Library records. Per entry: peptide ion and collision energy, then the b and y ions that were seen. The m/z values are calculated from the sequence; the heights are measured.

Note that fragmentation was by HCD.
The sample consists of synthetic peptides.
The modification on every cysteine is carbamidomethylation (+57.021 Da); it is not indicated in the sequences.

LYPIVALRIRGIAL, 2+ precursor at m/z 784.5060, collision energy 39
132.102,50 y(1)+
203.139,70 y(2)+
277.155,240 b(2)+
374.207,120 b(3)+
456.311,10 y(8)++
487.292,20 b(4)+
491.830,20 y(9)++
529.346,60 y(5)+
541.364,40 y(10)++
597.906,10 y(11)++
598.387,40 b(10)++
626.898,30 b(11)++
642.430,80 y(6)+
646.432,850 y(12)++
683.440,30 b(12)++
718.959,40 b(13)++
727.964,1000 y(13)++
798.531,20 y(7)+
911.615,30 y(8)+
926.582,20 b(8)+
982.652,70 y(9)+
1081.720,70 y(10)+
1194.804,40 y(11)+
1291.857,180 y(12)+

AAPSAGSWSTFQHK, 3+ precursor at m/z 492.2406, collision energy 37
143.081,500 b(2)+
147.113,320 y(1)+
240.134,40 b(3)+
284.172,1000 y(2)+
330.677,140 y(5)++
374.193,120 y(6)++
412.230,240 y(3)+
467.233,60 y(7)++
510.749,60 y(8)++
539.259,280 y(9)++
542.257,40 b(7)+
559.299,520 y(4)+
574.778,60 y(10)++
618.294,260 y(11)++
660.346,580 y(5)+
666.820,40 y(12)++
747.378,860 y(6)+
916.416,40 b(10)+
933.458,200 y(7)+
1020.490,80 y(8)+
1077.511,160 y(9)+
1148.548,100 y(10)+
1235.580,100 y(11)+

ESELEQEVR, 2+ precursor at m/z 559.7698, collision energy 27
175.119,190 y(1)+
217.082,110 b(2)+
274.187,210 y(2)+
330.669,20 y(5)++
346.124,140 b(3)+
387.211,100 y(6)++
403.230,280 y(3)+
451.733,20 y(7)++
459.209,30 b(4)+
495.249,20 y(8)++
531.289,760 y(4)+
588.251,10 b(5)+
660.331,1000 y(5)+
773.415,450 y(6)+
902.458,190 y(7)+
989.490,40 y(8)+

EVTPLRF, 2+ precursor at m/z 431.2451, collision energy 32
166.086,70 y(1)+
229.118,100 b(2)+
266.666,450 y(4)++
317.190,50 y(5)++
322.187,130 y(2)+
435.271,280 y(3)+
532.324,1000 y(4)+
633.372,500 y(5)+
732.440,10 y(6)+

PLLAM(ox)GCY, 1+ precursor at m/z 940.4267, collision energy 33
211.144,1000 b(2)+
324.228,760 b(3)+
342.112,310 y(2)+
395.265,420 b(4)+
399.133,210 y(3)+
542.301,210 b(5)+
546.169,230 y(4)+
617.206,220 y(5)+

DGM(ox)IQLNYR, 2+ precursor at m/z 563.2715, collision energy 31
173.056,40 b(2)+
175.119,140 y(1)+
320.091,920 b(3)+
338.182,160 y(2)+
403.730,30 y(6)++
433.175,80 b(4)+
452.225,320 y(3)+
477.247,50 y(7)++
561.234,40 b(5)+
565.309,620 y(4)+
674.318,20 b(6)+
693.368,1000 y(5)+
806.452,660 y(6)+

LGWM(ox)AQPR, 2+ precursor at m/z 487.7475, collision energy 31
171.113,80 b(2)+
175.119,70 y(1)+
272.172,510 y(2)+
309.655,50 y(5)++
357.192,160 b(3)+
400.230,190 y(3)+
402.695,270 y(6)++
431.205,30 y(7)++
471.267,1000 y(4)+
504.228,80 b(4)+
575.265,30 b(5)+
618.303,910 y(5)+
703.323,10 b(6)+
804.382,150 y(6)+
861.404,560 y(7)+

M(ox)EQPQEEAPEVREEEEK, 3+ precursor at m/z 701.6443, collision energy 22
276.155,20 y(2)+
277.085,140 b(2)+
405.144,260 b(3)+
459.730,20 y(7)++
572.778,60 y(9)++
608.296,80 y(10)++
672.818,40 y(11)++
737.339,50 y(12)++
801.368,20 y(13)++
849.894,1000 y(14)++
888.340,20 b(7)+
913.924,160 y(15)++
978.445,30 y(16)++

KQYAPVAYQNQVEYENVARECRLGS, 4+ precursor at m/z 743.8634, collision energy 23
106.050,53 y(1)+
379.713,105 b(7)++
461.245,158 b(8)++
491.261,263 b(4)+
525.274,105 b(9)++
582.296,158 b(10)++
641.971,53 y(16)+++
646.325,368 b(11)++
684.657,105 y(17)+++
687.382,421 b(6)+
695.859,105 b(12)++
727.346,368 y(12)++
739.011,158 y(18)+++
758.420,790 b(7)+
791.868,1000 y(13)++
828.064,105 y(21)+++
841.402,790 y(14)++
841.912,631 b(14)++
905.431,316 y(15)++
906.434,158 b(15)++
921.483,211 b(8)+
948.468,53 y(8)+
962.453,737 y(16)++
963.455,316 b(16)++
1026.482,263 y(17)++
1049.542,105 b(9)+
1108.013,105 y(18)++